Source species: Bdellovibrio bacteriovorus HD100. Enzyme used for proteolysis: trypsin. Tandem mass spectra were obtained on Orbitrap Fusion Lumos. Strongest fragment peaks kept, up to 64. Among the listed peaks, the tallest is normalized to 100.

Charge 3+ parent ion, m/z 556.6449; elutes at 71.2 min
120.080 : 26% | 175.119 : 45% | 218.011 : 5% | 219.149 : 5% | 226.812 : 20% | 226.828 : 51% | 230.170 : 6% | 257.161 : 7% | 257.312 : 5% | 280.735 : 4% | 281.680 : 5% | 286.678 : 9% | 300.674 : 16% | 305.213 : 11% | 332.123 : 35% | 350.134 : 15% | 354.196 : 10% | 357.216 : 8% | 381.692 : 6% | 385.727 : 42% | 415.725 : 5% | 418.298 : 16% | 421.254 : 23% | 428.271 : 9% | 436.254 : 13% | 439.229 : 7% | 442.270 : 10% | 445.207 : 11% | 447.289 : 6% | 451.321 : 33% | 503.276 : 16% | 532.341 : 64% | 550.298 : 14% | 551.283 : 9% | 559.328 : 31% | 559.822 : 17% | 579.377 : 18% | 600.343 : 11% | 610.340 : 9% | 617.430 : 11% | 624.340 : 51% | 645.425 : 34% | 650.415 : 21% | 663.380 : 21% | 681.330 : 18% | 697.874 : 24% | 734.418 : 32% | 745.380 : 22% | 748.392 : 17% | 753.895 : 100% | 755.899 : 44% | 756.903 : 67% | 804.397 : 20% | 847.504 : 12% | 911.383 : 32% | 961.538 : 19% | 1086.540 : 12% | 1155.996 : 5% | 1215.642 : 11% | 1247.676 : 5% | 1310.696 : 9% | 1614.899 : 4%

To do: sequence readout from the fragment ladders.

Precursor neutral mass is 1666.913 Da (m/z 556.6449, charge state 3+).

y ladder as read from the C-terminus, with water plus a proton (19.018) as the base:
y1 175.119: +156.101 = R
y3 421.254: +246.135 = a gap that could be F + V
y4 550.298: +129.044 = E
y5 663.380: +113.082 = L/I
y6 734.418: +71.038 = A
y7 847.504: +113.086 = L/I
y8 961.538: +114.034 = N
From the final y ion to the full peptide (MH+): 706.38 = a gap, not read here

b series (read from the N-terminus; start 1.007, a proton):
b1 436.254: +435.247 = M with the terminal +304.21
b2 551.283: +115.029 = D
b 1247.676: +696.393 = a gap, not read here
Last b -> MH+ - H2O (whole peptide): 402.23 = a gap, not read here

Between the cleavages of b 551.283 and y 961.538, by the precursor mass: 156.11 = R

These steps get as far as (tmtpro)-MDRNLALE(246.135 Da)R, leaving the gaps open. L = Leu or Ile.

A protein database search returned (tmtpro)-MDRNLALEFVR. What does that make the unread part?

FV weighs 246.137, for the gap of 246.135.
The whole peptide comes to 1666.915 Da, against 1666.913 measured.

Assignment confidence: 0.99
Annotation:
mz,ion
175.119,y1
421.254,y3
550.298,y4
663.380,y5
734.418,y6
847.504,y7
961.538,y8
559.328,y9 2+
436.254,b1
551.283,b2
354.196,b3 2+
503.276,b6 2+
559.822,b7 2+
1247.676,b8
624.340,b8 2+
697.874,b9 2+
257.161,y2-NH3
1215.642,y10-NH3
804.397,b4-NH3
120.080,imm(F)
305.213,tag ion